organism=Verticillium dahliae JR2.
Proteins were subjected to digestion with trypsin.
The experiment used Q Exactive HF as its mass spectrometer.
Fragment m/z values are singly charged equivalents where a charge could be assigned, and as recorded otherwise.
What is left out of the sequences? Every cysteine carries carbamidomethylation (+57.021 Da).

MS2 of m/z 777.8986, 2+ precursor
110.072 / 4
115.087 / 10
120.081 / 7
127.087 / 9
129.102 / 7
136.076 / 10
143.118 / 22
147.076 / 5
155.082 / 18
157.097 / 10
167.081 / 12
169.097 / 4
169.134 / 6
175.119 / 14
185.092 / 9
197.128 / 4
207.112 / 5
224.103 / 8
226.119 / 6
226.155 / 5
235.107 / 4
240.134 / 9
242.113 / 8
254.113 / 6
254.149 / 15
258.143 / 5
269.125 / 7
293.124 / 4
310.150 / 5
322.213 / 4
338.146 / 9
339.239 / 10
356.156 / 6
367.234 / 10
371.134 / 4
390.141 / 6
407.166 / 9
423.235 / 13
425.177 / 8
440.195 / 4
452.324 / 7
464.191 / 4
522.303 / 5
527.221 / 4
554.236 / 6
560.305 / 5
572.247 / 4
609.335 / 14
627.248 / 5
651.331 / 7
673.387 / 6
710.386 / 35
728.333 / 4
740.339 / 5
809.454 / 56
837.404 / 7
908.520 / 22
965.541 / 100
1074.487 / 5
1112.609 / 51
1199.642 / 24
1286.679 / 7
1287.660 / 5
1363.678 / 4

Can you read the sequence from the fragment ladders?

The precursor ion at m/z 777.8986 carries charge 2+, so its neutral mass is 1553.783 Da.

The y-ion series, read from the C-terminus, with a start of 19.018 (water plus a proton):
y1 175.119: +156.101 = R
y3 423.235: +248.116 = a gap, perhaps F + T
y4 522.303: +99.068 = V
y5 609.335: +87.032 = S
y6 710.386: +101.051 = T
y7 809.454: +99.068 = V
y8 908.520: +99.066 = V
y9 965.541: +57.021 = G
y10 1112.609: +147.068 = F
y11 1199.642: +87.033 = S
y12 1286.679: +87.037 = S
From the last y ion up to MH+: 268.11 = a gap, perhaps H + M

From the N-terminus, the b series, with one proton (1.007) as its origin:
b ion 269.125: +268.118 = a gap, perhaps H + M
b ion 356.156: +87.031 = S

These singly charged ions give only part of the sequence: [268.118 Da]SSFGVVTSV[248.116 Da]R.

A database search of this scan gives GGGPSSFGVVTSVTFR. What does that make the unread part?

- GGGP: calculated 268.117, observed 268.118
- TF: calculated 248.116, observed 248.116
The whole peptide comes to 1553.784 Da, against 1553.783 measured.

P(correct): 99%
Assigned peaks: 175.119 [y1]; 423.235 [y3]; 522.303 [y4]; 609.335 [y5]; 710.386 [y6]; 809.454 [y7]; 908.520 [y8]; 965.541 [y9]; 1112.609 [y10]; 1199.642 [y11]; 1286.679 [y12]; 269.125 [b4]; 356.156 [b5]; 338.146 [b5-H2O]; 425.177 [b6-H2O]; 572.247 [b7-H2O]; 728.333 [b9-H2O]; 127.087 [int(GP-CO)]; 129.102 [int(GV-CO)]; 155.082 [int(GP)]; 157.097 [int(GV)]; 167.081 [int(PS-H2O)]; 185.092 [int(PS)]; 207.112 [int(SF-CO)]; 224.103 [int(GPS-H2O)]; 235.107 [int(SF)]; 242.113 [int(GPS)]; 120.081 [F immonium]